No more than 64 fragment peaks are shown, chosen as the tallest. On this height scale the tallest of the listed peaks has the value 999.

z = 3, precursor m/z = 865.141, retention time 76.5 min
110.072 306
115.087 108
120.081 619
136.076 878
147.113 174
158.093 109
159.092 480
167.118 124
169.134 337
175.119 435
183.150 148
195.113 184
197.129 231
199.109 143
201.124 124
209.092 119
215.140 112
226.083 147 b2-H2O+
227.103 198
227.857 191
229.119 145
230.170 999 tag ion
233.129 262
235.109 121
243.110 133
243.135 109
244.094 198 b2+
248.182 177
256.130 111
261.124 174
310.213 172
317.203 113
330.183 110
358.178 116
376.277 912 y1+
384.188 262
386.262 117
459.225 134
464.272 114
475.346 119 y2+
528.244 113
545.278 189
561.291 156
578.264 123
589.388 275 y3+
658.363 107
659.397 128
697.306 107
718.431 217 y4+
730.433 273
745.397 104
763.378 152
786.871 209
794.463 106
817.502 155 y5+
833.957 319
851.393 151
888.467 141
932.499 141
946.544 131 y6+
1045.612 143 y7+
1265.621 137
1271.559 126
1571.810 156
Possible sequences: {"ENVNQSAPSAQPVLIVEVENVK(tmt)": "90%"}
Mods: a TMT 6/10/11-plex tag on K22; Calculated monoisotopic mass: 2592.3962 Da; Bond coverage: 8 of 21; Species: Drosophila melanogaster; Observed mass: 2592.401 Da; Residues whose order the peaks leave open: E1-N2, V3-I15

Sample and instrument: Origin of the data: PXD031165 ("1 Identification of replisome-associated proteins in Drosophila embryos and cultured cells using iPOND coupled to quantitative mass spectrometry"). Species: Drosophila melanogaster. Sample details: extract: iPOND streptavidin pull-down of EdU-labelled nascent chromatin; multiplexed conditions: EdU pulse and thymidine chase replicates. Digestion: trypsin. Dissociation method: HCD.